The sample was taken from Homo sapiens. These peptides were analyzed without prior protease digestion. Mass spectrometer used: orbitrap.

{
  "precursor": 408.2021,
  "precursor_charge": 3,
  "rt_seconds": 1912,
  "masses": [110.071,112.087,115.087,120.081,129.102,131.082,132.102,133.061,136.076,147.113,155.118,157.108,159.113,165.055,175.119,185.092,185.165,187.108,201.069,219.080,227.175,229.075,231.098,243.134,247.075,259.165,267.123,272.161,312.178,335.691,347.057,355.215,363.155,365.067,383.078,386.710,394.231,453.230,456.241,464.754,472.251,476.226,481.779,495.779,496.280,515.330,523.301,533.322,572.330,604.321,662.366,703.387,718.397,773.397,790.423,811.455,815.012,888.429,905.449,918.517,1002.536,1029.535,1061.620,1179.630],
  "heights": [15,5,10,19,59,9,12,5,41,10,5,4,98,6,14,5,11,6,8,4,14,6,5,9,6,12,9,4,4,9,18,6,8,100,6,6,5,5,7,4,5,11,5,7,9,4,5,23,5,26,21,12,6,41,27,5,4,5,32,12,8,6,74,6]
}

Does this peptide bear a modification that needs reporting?
Nope.

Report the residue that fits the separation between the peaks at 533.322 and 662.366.
They sit 129.044 apart, and that matches glutamate (E) (residue mass 129.043).

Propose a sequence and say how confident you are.
SVMDQEMRVK, 0.99

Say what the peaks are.
112.09 (imm R-NH3), 129.10 (y1-H2O), 147.11 (y1), 159.11 (a2), 187.11 (b2), 386.71 (y6-H2O^2+), 453.23 (y7^2+), 533.32 (y4), 662.37 (y5), 773.40 (y6-NH3), 790.42 (y6), 888.43 (y7-NH3), 905.45 (y7)

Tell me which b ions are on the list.
b2.

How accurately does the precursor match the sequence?
Theory gives m/z 408.2021; the error is then -0.1 ppm.

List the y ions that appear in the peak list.
y1, y4, y5, y6 and y7.